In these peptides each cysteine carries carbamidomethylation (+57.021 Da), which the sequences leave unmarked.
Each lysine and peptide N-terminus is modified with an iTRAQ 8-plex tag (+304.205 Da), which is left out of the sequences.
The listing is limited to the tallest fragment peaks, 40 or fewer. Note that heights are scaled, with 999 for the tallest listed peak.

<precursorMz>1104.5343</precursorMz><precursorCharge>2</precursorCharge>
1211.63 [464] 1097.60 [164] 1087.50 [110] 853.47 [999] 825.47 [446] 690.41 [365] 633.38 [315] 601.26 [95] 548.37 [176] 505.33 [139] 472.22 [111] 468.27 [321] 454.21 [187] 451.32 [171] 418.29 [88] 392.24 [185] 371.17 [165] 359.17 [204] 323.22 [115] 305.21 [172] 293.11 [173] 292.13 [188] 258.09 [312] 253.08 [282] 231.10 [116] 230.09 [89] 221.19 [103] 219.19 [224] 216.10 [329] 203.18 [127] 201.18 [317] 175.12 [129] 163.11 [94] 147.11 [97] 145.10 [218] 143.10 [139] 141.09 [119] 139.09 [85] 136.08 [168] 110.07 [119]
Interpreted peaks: b1 +S = 392.24, b2 +L = 505.33, b3 +Q = 633.38, b4 +G = 690.41, b5 +Y = 853.47, b7 +PF = 1097.60, b8 +N = 1211.63, y2-H2O = 292.13, y2-NH3 = 293.11, a5 = 825.47, internal-PFN = 359.17, internal-PCL = 371.17, internal-PCLT = 472.22, internal-PCLTE = 601.26, Y immonium = 136.08
Likeliest peptide: SLQGYPFNPCLTESQY, probability 0.90
Modified residues: only the fixed ones; Formula: C92[13C]7H146N23[15N]O31S; Mass error: +1.3 ppm; Matched intensity: 50%; Backbone bonds with an ion: 7 of 15; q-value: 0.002; Specificity: one end was not made by the enzyme

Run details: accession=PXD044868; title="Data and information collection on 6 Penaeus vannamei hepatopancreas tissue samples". The sample was prepared from Penaeus vannamei. Recorded for this sample: material: hepatopancreas; treatment: white spot syndrome virus infection; time: 12 h post infection. Enzyme used for proteolysis: trypsin. Acquisition was done on Q Exactive HF.